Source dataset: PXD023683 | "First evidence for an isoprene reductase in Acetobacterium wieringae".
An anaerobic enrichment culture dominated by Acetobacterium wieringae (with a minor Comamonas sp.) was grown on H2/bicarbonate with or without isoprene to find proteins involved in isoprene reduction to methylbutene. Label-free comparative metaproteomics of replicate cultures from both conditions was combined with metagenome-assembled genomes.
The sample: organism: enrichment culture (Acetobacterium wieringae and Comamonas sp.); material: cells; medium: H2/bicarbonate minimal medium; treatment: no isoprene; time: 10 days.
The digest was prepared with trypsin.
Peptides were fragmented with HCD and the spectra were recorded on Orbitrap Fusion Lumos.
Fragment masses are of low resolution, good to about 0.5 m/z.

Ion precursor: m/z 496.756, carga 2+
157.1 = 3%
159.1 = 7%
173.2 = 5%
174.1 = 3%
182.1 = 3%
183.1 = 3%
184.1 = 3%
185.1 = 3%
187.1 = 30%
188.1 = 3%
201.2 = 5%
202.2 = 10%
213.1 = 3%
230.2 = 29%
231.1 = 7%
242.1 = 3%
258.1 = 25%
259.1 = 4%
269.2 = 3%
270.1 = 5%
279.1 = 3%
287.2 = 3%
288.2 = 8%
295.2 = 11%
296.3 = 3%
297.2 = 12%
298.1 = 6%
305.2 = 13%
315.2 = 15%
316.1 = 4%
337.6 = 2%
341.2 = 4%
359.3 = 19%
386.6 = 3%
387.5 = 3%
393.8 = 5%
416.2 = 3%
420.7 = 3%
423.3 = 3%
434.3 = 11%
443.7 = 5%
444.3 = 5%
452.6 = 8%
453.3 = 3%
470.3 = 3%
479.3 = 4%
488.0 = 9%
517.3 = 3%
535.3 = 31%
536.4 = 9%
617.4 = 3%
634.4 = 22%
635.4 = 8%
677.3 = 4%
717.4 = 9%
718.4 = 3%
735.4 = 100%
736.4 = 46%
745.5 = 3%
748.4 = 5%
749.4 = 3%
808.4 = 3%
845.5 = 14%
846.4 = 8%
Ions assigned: 159.1: immonium W, 230.2: a2 or y2-H2O, 258.1: b2, 288.2: y3-NH3, 305.2: y3, 341.2: b3-H2O, 359.3: b3 or y7-H2O++, 416.2: y4-H2O, 434.3: y4, 488.0: p-H2O++, 517.3: y5-H2O, 535.3: y5, 536.4: y5 13C, 617.4: y6-NH3, 634.4: y6, 635.4: y6 13C, 717.4: y7-H2O or a7, 735.4: y7, 736.4: y7 13C, 745.5: b7
Interpretation: AWTVTEGTK [99%]
Mods: none; Chemical formula: C44H69N11O15; Calculated monoisotopic mass: 991.4975 Da; Share of listed intensity explained: 61%; Bonds covered: 6 of 8; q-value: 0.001; Precursor neutral mass: 991.497 Da